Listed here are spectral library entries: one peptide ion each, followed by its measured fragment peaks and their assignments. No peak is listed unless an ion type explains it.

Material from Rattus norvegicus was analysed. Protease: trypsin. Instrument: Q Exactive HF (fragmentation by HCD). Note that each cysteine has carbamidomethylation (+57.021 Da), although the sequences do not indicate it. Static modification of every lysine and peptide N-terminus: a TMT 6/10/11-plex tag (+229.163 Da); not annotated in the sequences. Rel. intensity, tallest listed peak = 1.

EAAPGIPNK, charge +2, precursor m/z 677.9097
155.083;0.07 (internal-PG)
230.171;0.95 (intact tag)
331.217;0.11 (a1)
359.212;0.29 (b1)
376.276;0.60 (y1)
402.258;0.06 (a2)
430.250;0.40 (b2)
473.291;0.12 (a3)
501.287;0.83 (b3)
587.371;1.00 (y3)
655.362;0.21 (b5)
668.901;0.22 (precursor-H2O^2)
669.389;0.18 (precursor-NH3^2)
740.453;0.15 (y5-NH3)
768.448;0.44 (b6)
854.530;0.64 (y6)
925.570;0.11 (y7)
979.547;0.06 (b8)
Posterior probability: 99%